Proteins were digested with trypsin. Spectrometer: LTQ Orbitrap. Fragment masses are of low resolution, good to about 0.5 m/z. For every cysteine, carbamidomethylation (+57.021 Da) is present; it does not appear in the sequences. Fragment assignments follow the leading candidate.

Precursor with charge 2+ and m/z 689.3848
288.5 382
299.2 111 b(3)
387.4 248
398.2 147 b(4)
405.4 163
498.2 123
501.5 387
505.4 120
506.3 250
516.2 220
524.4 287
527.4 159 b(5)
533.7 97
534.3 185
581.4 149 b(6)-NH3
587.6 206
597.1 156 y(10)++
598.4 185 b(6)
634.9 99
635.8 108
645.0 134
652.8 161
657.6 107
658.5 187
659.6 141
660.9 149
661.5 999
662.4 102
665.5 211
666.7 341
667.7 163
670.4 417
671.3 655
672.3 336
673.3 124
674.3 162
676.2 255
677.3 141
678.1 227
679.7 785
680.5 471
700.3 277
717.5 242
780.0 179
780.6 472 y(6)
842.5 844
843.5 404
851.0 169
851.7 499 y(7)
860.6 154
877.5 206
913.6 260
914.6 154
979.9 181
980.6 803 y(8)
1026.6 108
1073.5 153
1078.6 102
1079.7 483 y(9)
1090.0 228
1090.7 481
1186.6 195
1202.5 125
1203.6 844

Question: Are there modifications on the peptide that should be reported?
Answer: Yes, the peptide has a heavy SILAC label on R12.

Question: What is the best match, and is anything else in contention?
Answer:
* ANIVEALCNVIR[Label:13C(6)]: 99%

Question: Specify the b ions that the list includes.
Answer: b3, b4, b5 and b6.

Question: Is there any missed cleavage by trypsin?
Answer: No site was missed.